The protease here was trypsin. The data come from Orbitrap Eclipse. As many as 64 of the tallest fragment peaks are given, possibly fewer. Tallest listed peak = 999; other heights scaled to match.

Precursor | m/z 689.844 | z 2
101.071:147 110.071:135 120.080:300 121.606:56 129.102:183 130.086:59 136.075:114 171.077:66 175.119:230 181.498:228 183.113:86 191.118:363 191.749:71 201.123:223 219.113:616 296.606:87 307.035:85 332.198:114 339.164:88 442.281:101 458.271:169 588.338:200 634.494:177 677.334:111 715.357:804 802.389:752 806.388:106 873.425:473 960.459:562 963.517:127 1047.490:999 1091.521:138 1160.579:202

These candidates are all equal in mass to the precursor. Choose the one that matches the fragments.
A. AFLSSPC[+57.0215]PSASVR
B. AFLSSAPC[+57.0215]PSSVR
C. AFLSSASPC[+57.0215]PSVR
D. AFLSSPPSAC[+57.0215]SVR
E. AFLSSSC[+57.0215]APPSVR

Answer: C, AFLSSASPC[+57.0215]PSVR. A count of matched b and y ions gives 7 for A, 8 for B, 10 for C, 7 for D and 8 for E.

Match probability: 99%
Assignments: y1 175.119, y4 458.271, y6 715.357, y7 802.389, y8 873.425, y9 960.459, y10 1047.490, y11 1160.579, b2 219.113, b3 332.198, a2 191.118, LS-H2O internal 183.113, LS internal 201.123, F immonium 120.080